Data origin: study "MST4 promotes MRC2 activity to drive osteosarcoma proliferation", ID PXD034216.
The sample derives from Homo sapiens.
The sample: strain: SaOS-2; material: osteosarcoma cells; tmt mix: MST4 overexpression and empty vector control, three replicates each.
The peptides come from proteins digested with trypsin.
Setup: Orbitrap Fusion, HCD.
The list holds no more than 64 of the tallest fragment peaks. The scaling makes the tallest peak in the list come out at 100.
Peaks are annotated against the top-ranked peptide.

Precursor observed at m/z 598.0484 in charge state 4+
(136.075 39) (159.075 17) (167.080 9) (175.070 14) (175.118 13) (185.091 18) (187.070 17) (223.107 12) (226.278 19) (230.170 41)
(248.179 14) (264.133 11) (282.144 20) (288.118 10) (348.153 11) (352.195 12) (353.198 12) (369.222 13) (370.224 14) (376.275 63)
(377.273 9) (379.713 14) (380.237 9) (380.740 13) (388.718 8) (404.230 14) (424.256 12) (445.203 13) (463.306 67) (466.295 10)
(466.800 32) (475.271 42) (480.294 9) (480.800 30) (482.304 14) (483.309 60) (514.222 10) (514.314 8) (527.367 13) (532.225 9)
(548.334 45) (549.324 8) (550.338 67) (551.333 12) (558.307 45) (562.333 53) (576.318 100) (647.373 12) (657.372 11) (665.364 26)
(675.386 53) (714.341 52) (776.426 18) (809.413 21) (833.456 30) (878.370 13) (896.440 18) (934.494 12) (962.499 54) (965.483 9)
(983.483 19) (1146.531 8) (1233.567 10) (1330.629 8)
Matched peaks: 376.275 y1+, 463.306 y2+, 550.338 y3+, 665.364 y4+, 809.413 y6+, 896.440 y7+, 983.483 y8+, 1146.531 y9+, 1233.567 y10+, 1330.629 y11+, 714.341 y12++, 404.230 b2+, 475.271 b3+, 576.318 b4+, 675.386 b5+, 776.426 b6+, 833.456 b7+, 962.499 b8+, 965.483 y8-H2O+, 558.307 b4-H2O+, 657.372 b5-H2O+, 159.075 internal SA, 167.080 internal PS-H2O, 175.070 internal SS, 185.091 internal PS, 187.070 internal GE, 264.133 internal PPS-H2O, 282.144 internal PPS, 288.118 internal TGE, 348.153 internal PSY, 136.075 imm(Y), 230.170 intact tag
Leading candidate: (+229.16)-SSATVTGEPPSYSSGSDSSK(+229.16) [99%]
Elemental formula: C94[13C]8H163N23[15N]2O40
Calculated mass: 2388.1698 Da
Error: -2.2 ppm
Intensity explained: 64%
Backbone bonds with an ion: 17 of 19
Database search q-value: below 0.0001
From protein: Nuclear pore complex protein Nup214 (NUP214, P35658)
Protein's organism: Homo sapiens
Order not fixed by the main ion series: S1-S2, G15-S16